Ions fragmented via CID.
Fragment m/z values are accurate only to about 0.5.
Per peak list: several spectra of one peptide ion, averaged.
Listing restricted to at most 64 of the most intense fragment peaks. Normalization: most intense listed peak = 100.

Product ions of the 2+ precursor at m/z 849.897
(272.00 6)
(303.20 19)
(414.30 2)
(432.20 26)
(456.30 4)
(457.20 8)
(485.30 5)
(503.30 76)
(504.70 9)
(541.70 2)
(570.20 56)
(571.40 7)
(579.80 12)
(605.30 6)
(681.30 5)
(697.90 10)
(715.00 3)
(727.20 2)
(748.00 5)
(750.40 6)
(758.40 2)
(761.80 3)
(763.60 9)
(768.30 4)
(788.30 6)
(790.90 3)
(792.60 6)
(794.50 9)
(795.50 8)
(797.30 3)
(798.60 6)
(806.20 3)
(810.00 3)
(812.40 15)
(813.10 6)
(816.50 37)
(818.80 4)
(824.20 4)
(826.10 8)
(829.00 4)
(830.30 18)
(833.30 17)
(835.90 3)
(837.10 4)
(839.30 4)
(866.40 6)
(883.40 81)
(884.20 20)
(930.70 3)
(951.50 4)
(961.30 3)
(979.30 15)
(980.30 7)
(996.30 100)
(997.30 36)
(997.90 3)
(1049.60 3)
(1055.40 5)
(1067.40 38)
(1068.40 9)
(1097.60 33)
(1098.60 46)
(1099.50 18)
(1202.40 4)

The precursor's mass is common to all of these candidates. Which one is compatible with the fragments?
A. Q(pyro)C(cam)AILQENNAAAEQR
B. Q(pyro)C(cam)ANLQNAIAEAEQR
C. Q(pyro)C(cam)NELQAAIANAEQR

Pick B, Q(pyro)C(cam)ANLQNAIAEAEQR. b and y ions that find a matching peak: 7 for A, 13 for B and 5 for C.

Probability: 99%
Interpreted peaks: 303.20 is y2, 432.20 is y3, 503.30 is y4, 816.50 is y7, 794.50 is y14²⁺, 272.00 is b2, 457.20 is b4, 570.20 is b5, 812.40 is b7, 883.40 is b8, 1067.40 is b10, 414.30 is y3-H2O, 485.30 is y4-H2O, 681.30 is b6-NH3, 866.40 is b8-NH3, 1049.60 is b10-H2O, 1068.40 is b10 isotope